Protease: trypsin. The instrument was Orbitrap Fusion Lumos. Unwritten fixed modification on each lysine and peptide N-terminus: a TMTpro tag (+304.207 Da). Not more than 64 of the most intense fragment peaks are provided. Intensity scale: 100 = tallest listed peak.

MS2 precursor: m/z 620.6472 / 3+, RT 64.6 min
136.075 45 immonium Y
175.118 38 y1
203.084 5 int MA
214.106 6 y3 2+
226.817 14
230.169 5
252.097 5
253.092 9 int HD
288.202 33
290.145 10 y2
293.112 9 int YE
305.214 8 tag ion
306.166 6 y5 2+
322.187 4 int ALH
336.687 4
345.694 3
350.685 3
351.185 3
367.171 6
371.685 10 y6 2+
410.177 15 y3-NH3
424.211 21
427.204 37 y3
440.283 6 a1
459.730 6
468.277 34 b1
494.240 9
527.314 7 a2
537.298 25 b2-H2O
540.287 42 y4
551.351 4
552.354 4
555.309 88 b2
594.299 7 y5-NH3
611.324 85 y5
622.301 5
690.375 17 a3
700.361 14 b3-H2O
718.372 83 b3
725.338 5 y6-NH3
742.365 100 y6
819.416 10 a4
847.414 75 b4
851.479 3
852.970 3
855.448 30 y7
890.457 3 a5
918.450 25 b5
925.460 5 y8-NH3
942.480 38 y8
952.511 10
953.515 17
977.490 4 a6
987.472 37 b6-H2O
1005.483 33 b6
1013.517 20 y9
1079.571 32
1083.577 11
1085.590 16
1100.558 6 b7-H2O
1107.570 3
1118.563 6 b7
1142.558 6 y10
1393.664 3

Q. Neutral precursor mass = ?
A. 1858.920 Da, calculated as (m/z − 1.00728) × 3.

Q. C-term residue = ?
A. That is arginine (R).

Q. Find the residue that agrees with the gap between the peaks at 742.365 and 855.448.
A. They sit 113.083 apart, and that matches leucine or isoleucine (L/I) (residue mass 113.084).

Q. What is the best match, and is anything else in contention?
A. YSYEASLMALHDR - 99%

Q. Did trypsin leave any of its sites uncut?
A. There are none.

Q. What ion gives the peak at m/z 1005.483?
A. m/z 1005.483: b6, the first 6 residues (YSYEAS), charge 1+.

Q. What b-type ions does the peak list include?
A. b1, b2, b3, b4, b5, b6 and b7.